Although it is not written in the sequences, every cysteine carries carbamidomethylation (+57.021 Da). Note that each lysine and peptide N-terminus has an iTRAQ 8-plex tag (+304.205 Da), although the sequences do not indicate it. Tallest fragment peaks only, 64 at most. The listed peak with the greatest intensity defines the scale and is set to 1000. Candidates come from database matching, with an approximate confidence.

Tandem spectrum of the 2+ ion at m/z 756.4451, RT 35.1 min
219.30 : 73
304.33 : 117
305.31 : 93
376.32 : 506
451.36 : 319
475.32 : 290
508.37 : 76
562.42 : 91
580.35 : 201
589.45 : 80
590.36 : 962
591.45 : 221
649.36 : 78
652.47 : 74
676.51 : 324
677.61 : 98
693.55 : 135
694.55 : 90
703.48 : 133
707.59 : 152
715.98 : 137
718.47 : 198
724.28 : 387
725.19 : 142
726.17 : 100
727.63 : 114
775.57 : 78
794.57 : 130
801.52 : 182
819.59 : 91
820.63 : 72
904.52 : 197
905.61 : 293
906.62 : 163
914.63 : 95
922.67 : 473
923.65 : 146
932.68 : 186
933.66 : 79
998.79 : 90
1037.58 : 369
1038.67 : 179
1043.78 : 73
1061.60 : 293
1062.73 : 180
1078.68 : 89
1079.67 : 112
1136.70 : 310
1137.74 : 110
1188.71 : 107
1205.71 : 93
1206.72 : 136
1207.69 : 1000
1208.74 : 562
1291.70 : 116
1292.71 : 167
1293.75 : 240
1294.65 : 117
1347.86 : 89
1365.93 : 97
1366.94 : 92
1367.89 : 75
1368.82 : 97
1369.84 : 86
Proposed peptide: AVDQTIEK, probability 0.99
Modifications: only the fixed ones; Precursor error: -4.0 ppm; Cleavages seen: 7 of 7; Source protein: Lysosome membrane protein 2 (Scarb2, P27615); Residues: 32-39; Neutral mass: 1510.876 Da
Labelled peaks: 376.32 b1, 451.36 y1, 475.32 b2, 562.42 a3 or y2-18, 580.35 y2, 590.36 b3, 591.45 b3 M+1, 693.55 y3, 718.47 b4, 794.57 y4, 801.52 b5-18, 819.59 b5, 914.63 b6-18, 922.67 y5, 923.65 y5 M+1, 932.68 b6, 933.66 b6 M+1, 1037.58 y6, 1038.67 y6 M+1, 1043.78 b7-18, 1061.60 b7, 1062.73 b7 M+1, 1136.70 y7, 1137.74 y7 M+1

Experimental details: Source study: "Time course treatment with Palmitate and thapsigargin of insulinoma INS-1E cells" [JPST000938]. Species of origin: Rattus rattus. Sample conditions: material: INS-1E insulinoma cells; strain: INS-1E. Cleaved with trypsin. Recorded with CID fragmentation (instrument: LTQ Orbitrap Velos). Fragment masses are of low resolution, good to about 0.5 m/z.